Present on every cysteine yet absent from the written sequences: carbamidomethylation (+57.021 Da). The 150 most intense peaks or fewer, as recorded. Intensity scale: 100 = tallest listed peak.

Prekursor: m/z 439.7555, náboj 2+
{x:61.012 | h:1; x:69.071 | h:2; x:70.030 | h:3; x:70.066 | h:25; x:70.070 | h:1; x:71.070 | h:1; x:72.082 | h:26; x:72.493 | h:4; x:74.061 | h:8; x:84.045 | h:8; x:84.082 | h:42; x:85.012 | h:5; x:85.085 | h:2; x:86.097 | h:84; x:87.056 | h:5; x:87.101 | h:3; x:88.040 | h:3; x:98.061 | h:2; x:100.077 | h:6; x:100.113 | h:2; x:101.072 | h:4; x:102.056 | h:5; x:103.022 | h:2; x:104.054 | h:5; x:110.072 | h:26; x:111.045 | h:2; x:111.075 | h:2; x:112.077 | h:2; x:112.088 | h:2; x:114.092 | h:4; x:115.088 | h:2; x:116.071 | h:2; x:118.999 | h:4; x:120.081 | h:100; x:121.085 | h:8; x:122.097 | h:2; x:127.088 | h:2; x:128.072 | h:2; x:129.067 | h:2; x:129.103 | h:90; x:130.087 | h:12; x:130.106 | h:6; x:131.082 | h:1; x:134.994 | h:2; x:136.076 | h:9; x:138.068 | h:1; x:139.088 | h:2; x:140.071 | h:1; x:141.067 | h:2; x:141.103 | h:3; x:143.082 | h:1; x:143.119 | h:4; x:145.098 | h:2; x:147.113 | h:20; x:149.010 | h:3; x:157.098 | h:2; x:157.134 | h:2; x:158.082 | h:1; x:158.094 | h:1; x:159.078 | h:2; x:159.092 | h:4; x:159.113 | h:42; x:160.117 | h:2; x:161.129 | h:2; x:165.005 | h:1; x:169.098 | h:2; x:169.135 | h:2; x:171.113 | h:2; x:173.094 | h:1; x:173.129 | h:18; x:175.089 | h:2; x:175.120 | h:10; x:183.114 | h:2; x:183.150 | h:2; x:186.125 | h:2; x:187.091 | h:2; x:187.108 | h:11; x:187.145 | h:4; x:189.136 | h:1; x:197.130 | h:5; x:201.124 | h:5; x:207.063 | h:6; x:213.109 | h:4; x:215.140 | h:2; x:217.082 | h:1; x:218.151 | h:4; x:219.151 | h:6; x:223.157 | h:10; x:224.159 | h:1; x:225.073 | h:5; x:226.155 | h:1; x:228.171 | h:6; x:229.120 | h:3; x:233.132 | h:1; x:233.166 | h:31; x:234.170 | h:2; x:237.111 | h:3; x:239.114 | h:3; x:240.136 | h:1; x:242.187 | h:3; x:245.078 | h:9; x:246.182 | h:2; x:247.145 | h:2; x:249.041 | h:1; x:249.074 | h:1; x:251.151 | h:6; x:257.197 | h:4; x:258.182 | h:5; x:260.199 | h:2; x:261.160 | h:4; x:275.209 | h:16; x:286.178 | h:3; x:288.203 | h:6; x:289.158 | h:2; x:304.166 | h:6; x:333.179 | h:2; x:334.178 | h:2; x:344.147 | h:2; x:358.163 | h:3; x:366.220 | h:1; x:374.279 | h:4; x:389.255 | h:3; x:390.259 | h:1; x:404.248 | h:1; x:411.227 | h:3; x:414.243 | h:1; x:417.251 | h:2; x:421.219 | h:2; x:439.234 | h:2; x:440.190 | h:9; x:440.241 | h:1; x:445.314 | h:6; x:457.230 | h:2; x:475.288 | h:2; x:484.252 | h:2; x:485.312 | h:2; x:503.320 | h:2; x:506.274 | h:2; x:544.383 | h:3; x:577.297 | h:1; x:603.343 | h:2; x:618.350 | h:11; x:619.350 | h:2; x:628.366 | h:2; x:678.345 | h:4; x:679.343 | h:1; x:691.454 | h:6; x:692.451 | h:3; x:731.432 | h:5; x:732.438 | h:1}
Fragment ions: 147.113 y1 +K, 275.209 y2 +K, 374.279 y3 +V, 503.320 y4 +E, 618.350 y5 +D, 731.432 y6 +L, 366.220 y6++, 261.160 b2 +FL, 129.103 y1-H2O, 130.087 y1-NH3, 257.197 y2-H2O, 258.182 y2-NH3, 485.312 y4-H2O, 233.166 a2, 344.147 int(DEV), 358.163 int(LDE), 457.230 int(LDEV), 72.082 immonium V, 84.045 immonium E-H2O, 84.082 immonium K-NH3, 86.097 immonium L/I, 88.040 immonium D, 102.056 immonium E, 120.081 immonium F, 85.085 immonium K-NH3 isotope, 87.101 immonium L/I isotope, 121.085 immonium F isotope, 130.106 y1-H2O isotope, 234.170 a2 isotope, 619.350 y5 isotope, 732.438 y6 isotope
Best hit: FLDEVKK (confidence 99%)
PTMs: none
Elemental formula: C41H67N9O12
Precursor error: +6.3 ppm
Backbone bonds with an ion: 6 of 6
Order not shown by the fragments: none

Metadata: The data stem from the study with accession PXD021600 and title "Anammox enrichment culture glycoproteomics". Species in the dataset: Candidatus Kuenenia stuttgartensis and Candidatus Brocadia sapporoensis. Experimental condition: material: enrichment culture biomass. Enzyme: trypsin. The spectra come from Q Exactive, and fragmentation was by HCD.